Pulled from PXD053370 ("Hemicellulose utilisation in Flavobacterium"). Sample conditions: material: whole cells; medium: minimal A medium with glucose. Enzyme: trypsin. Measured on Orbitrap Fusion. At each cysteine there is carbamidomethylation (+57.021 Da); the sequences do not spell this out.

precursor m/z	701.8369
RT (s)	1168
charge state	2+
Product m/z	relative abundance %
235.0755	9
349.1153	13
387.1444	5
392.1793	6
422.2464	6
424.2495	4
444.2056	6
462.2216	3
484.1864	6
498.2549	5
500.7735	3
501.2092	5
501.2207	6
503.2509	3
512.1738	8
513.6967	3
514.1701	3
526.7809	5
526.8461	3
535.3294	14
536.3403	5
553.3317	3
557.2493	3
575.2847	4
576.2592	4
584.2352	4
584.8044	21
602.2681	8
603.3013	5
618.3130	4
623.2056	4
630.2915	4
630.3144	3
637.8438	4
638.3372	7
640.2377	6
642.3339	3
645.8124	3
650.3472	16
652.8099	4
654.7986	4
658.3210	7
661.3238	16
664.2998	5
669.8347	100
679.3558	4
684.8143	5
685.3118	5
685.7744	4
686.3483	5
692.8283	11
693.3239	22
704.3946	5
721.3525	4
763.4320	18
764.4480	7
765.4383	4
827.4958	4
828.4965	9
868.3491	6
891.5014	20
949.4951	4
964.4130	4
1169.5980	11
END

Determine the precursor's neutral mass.
Computed: 1401.659 Da. Method: (m/z − 1.00728) × 2.

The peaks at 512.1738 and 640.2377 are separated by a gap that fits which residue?
A residue mass of 128.0586, that of glutamine (Q), matches the observed gap of 128.0639.

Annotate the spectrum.
422.2464 -> y3 | 535.3294 -> y4 | 650.3472 -> y5 | 763.4320 -> y6 | 891.5014 -> y7 | 584.8044 -> y9^2+ | 658.3210 -> y10^2+ | 235.0755 -> b2 | 349.1153 -> b3 | 512.1738 -> b4 | 640.2377 -> b5 | 868.3491 -> b7 | 827.4958 -> y7-64 | 623.2056 -> b5-17 | 964.4130 -> b8-17 | 484.1864 -> a4 | 669.8347 -> prec-64^2+ | 692.8283 -> prec-18^2+ | 693.3239 -> prec-17^2+

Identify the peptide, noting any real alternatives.
SM[+15.9949]NYQLDLM[+15.9949]KK
Assignment confidence: confident

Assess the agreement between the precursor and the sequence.
Error in ppm: -2.8 (calculated m/z 701.8389).

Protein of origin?
tRNA (Cmo5U34)-methyltransferase (cmoA, A0AAC9D1T9, Flavobacterium anhuiense), residues 203 to 213; the same sequence is also encoded elsewhere (other genes: 2).